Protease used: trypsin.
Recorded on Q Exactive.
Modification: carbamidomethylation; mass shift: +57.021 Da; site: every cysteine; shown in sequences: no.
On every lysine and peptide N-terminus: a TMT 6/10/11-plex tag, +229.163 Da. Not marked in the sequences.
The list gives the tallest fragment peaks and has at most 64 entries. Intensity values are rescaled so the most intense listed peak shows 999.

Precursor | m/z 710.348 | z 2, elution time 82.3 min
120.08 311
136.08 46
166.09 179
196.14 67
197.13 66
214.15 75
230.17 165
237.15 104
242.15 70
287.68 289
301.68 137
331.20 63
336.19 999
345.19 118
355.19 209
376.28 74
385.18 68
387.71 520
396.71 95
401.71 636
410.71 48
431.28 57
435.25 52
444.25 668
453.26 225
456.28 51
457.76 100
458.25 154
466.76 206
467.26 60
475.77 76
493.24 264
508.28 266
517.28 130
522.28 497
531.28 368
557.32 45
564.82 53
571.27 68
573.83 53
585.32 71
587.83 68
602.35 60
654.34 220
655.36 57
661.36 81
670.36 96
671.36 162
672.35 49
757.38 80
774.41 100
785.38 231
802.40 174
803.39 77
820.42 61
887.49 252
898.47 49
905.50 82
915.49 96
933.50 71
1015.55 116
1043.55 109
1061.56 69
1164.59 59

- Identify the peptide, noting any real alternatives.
  SRES[+79.9663]MIQLF, 99%

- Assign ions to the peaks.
  immonium F	120.08
y1	166.09
cleaved tag	230.17
b4-H3PO4^2+	336.19
b4^2+	385.18
b5-H3PO4^2+	401.71
b2-NH3	456.28
b6-H3PO4^2+	458.25
b7-H3PO4^2+	522.28
b7^2+	571.27
b3-NH3	585.32
b3	602.35
precursor-H3PO4^2+	661.36
b4-H3PO4	671.36
b5-H3PO4	802.40
b6-H3PO4	915.49
b7-H3PO4	1043.55

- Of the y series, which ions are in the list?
  y1.

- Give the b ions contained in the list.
  b3, b4 and b7.

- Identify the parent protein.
  Adenylosuccinate synthetase isozyme 2 (ADSS2, P30520), residues 448 to 456; the same sequence is also encoded elsewhere (other genes: 1).

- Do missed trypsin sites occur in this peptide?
  1: after R2.